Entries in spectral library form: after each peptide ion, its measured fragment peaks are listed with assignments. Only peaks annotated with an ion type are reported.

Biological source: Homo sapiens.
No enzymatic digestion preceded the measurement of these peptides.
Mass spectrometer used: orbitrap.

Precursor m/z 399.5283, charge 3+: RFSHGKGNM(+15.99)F
```text
84.082: 6% imm(K-NH3)
110.072: 22% imm(H)
120.081: 54% imm(F)
166.087: 12% y1
304.179: 4% b2
391.210: 18% b3
434.217: 8% b8-NH3 2+
500.275: 43% a4
528.269: 19% b4
585.291: 5% b5
605.304: 6% y6-CH4SO
752.397: 6% b7-H2O
770.407: 9% b7
884.443: 17% b8
967.487: 100% b9-CH4SO
```
Match confidence: confident, 99%

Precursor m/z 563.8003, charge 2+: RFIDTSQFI
```text
84.044: 11% imm(Q-NH3)
86.097: 39% imm(L/I)
101.072: 9% imm(Q)
120.081: 100% imm(F)
132.103: 16% y1
279.171: 22% y2
351.684: 4% b6-H2O 2+
417.259: 5% b3
532.290: 19% b4
615.328: 7% b5-H2O
633.335: 15% b5
702.356: 16% b6-H2O
720.374: 13% b6
820.433: 35% a7
830.415: 4% b7-H2O
848.428: 60% b7
995.497: 7% b8
```
Match confidence: confident, 99%

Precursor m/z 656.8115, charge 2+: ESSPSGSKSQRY
```text
157.097: 6% int(SP-CO)
185.093: 4% int(SP)
189.088: 3% a2
199.072: 4% b2-H2O
217.082: 3% b2
286.104: 7% b3-H2O
413.217: 4% y7 2+
447.724: 4% y8-H2O 2+
456.731: 10% y8 2+
496.253: 6% y9-H2O 2+
496.741: 5% y9-NH3 2+
505.258: 100% y9 2+
539.771: 10% y10-H2O 2+
548.774: 39% y10 2+
553.271: 13% y4
557.271: 4% b11-H2O 2+
566.275: 13% b11 2+
592.283: 12% y11 2+
647.804: 48% parent-H2O 2+
681.366: 5% y5
768.400: 8% y6
825.426: 20% y7
912.453: 19% y8
1009.504: 35% y9
1096.542: 6% y10
```
Match confidence: confident, 99%

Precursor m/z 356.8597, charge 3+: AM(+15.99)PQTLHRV
```text
86.097: 37% imm(L/I)
110.072: 13% imm(H)
206.128: 9% y3 2+
219.081: 8% b2
274.188: 15% y2
327.168: 15% int(PQT)
368.709: 19% y6-NH3 2+
394.224: 10% y3-NH3
411.248: 49% y3
425.749: 38% y7 2+
524.332: 23% y4
625.380: 100% y5
735.429: 29% y6-H2O
736.417: 11% y6-NH3
753.439: 44% y6
832.479: 22% y7-H2O
933.532: 20% y8-CH4SO
```
Match confidence: confident, 99%

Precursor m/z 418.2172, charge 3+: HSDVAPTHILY
```text
110.072: 100% imm(H)
136.076: 78% imm(Y)
182.082: 26% y1
223.157: 13% int(HI-CO)
225.099: 17% b2
239.114: 6% int(TH)
251.151: 17% int(HI)
318.157: 12% int(PTH-H2O)
322.116: 10% b3-H2O
336.168: 31% int(PTH)
340.126: 47% b3
411.201: 24% a4
423.200: 19% b8 2+
439.195: 79% b4
449.252: 33% int(PTHI)
510.232: 11% b5
562.341: 10% int(PTHIL)
690.322: 10% b7-H2O
708.339: 11% b7
743.411: 9% y6
827.380: 19% b8-H2O
```
Match confidence: confident, 99%